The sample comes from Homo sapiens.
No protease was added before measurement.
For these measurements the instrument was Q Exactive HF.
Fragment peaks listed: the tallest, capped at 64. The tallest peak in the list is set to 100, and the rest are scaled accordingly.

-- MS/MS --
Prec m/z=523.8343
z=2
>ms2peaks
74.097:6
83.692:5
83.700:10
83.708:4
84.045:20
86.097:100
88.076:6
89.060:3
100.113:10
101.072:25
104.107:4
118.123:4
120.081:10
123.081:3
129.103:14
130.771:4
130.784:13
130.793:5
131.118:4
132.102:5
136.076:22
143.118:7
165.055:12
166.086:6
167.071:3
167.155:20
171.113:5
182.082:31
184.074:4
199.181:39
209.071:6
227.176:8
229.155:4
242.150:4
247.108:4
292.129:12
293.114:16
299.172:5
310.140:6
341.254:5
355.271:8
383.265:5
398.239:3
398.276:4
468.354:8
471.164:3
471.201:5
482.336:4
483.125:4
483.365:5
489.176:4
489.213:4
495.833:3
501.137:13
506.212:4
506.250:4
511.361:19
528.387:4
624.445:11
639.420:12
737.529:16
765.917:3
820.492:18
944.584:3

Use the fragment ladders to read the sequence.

From precursor m/z 523.8343 and charge 2+, the neutral mass comes to 1045.654 Da.

In the y series, reading runs from the C-terminus and begins at water plus a proton (19.018):
y1 182.082: +163.064 = Y
y2 310.140: +128.058 = Q
y 820.492: +510.352 = a gap of unknown composition
The last y ion falls 226.17 short of MH+, which corresponds to perhaps L/I + L/I

b-ion series, N-terminus onward, starting at 1.007 (a proton):
b2 227.176: +226.169 = perhaps L/I + L/I
b3 355.271: +128.095 = K
b4 468.354: +113.083 = L/I
b 624.445: +156.091 = a gap (could be R, or G + V, in either order)
b 737.529: +113.084 = L/I
Last b ion to MH+ minus water: 291.12 = a gap (could be Q + Y, in either order)

What the steps support is <gap 226.169>KL<gap 156.091>LQY; they leave the rest open. Read L as L or I.

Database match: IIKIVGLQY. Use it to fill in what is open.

The gap of 226.169 is II, calculated 226.168.
The gap of 156.091 is VG, calculated 156.090.
The whole peptide comes to 1045.654 Da, against 1045.654 measured.

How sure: 99%
Identified fragments: 182.082 [y(1)], 310.140 [y(2)], 820.492 [y(7)], 227.176 [b(2)], 355.271 [b(3)], 468.354 [b(4)], 624.445 [b(6)], 737.529 [b(7)], 292.129 [y(2)-H2O], 293.114 [y(2)-NH3], 199.181 [a(2)], 143.118 [int GL-CO], 171.113 [int GL], 242.150 [int LQ], 299.172 [int GLQ], 341.254 [int KIV], 383.265 [int IVGL], 398.239 [int VGLQ], 398.276 [int KIVG], 84.045 [imm. Q-NH3], 86.097 [imm. L/I], 101.072 [imm. Q], 136.076 [imm. Y]